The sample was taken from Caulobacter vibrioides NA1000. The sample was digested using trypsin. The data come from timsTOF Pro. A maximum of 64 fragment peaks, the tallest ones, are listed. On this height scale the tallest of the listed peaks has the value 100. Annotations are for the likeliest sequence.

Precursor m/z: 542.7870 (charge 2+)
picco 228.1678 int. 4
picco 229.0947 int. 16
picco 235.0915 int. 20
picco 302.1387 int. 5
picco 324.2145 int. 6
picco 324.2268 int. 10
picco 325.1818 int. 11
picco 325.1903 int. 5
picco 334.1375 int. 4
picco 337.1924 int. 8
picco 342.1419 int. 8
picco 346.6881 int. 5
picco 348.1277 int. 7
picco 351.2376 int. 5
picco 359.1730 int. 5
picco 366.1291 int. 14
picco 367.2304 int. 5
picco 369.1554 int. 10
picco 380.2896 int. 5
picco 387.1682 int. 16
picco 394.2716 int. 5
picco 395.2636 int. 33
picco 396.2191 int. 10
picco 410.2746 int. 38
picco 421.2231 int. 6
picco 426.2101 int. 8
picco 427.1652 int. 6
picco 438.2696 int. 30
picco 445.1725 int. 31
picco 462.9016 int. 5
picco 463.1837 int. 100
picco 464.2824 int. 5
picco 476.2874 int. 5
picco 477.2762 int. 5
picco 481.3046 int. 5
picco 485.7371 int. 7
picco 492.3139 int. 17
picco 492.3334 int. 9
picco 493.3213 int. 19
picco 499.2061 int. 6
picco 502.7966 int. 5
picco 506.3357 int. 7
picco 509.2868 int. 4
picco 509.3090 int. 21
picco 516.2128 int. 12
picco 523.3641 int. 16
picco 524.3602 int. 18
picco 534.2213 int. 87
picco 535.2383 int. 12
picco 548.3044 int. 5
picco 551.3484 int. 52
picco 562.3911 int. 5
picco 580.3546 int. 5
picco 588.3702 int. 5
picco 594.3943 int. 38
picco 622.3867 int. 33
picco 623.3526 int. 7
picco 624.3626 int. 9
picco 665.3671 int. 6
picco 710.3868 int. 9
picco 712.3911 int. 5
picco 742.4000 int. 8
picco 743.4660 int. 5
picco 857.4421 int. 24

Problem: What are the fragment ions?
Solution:
463.18,y4
534.22,y5
551.35,b6
410.27,a5
594.39,a7
395.26,internal PLLA
622.39,b7
445.17,y4-H2O
438.27,b5
857.44,y8
235.09,y2
492.31,internal PLLAP
387.17,internal APMS
366.13,y3
516.21,y5-H2O
324.23,internal LPL
623.35,internal PLLAPM
325.19,b4

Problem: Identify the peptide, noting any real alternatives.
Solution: GGLPLLAPMSE, probability 99%

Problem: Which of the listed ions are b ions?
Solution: b4, b5, b6 and b7.

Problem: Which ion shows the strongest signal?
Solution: m/z 463.1837 is due to y4, that is, the last 4 residues (PMSE), charge 1+.

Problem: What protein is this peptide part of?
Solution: Alanine dehydrogenase (CCNA_03689, A0A0H3CC84), residues 125 to 135.

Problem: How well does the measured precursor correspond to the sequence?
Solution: From the calculated m/z, 542.7890, an error of -3.7 ppm follows.